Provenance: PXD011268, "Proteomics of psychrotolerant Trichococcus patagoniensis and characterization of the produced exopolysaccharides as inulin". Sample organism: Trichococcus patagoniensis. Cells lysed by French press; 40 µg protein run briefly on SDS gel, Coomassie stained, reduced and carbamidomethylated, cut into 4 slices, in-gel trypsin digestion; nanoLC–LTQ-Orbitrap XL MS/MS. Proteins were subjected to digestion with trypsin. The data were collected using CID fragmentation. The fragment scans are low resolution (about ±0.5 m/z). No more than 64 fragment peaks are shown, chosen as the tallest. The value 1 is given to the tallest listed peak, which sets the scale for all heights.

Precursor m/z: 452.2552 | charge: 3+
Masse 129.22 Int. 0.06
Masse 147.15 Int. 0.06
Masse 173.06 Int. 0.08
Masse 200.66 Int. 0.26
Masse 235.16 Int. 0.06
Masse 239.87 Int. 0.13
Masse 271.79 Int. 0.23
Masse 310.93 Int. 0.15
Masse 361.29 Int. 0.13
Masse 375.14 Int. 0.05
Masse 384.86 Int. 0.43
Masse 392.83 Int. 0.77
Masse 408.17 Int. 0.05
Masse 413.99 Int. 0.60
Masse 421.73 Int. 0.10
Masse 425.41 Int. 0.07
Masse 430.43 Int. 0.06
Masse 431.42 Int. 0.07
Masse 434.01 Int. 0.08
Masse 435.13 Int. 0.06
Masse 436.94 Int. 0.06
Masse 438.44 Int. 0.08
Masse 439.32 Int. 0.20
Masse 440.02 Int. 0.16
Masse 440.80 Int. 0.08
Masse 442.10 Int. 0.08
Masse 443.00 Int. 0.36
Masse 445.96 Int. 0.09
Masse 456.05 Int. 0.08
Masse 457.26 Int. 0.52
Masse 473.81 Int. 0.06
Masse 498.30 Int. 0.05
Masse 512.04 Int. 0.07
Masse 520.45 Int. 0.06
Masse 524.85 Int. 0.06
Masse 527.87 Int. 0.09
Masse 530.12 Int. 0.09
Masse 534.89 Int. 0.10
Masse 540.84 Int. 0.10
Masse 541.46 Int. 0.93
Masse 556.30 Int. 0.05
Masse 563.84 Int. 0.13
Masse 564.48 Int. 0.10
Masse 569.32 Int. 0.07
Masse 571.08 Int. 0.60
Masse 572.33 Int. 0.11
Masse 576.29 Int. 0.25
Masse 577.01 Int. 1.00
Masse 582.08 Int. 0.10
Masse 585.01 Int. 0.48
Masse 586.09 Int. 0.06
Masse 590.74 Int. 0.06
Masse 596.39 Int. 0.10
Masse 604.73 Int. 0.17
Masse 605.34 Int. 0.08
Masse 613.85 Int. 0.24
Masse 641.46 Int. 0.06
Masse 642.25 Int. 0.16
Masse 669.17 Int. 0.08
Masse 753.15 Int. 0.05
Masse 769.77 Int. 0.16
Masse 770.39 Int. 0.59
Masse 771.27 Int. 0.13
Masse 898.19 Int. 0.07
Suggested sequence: DAIRDAQKPAAAK
Certainty: 99%
Molecular formula: C57H99N19O19
Calculated mass: 1353.7365 Da
Mass error: +5.4 ppm
Share of listed intensity explained: 39%
Backbone bonds with an ion: 10 of 12
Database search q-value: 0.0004
From protein: Superfamily II DNA/RNA helicase (C8U37_11046, A0A2T5IJX8)
Taxon: Trichococcus patagoniensis
Precursor neutral mass: 1353.744 Da
Order not shown by the fragments: I3-R4
Ion assignments: y1+ (147.15) | y5+ (457.26) | y8++ (392.83) | y11++ (585.01) | y12+++ (413.99) | b4+ (456.05) | b5+ (571.08) | b6+ (642.25) | b7+ (770.39) | b9++ (498.30) | b11++ (569.32) | b12++ (604.73) | b10-H2O++ (524.85) | b4-NH3+ or y5-H2O+ (439.32) | b7+ 13C (771.27)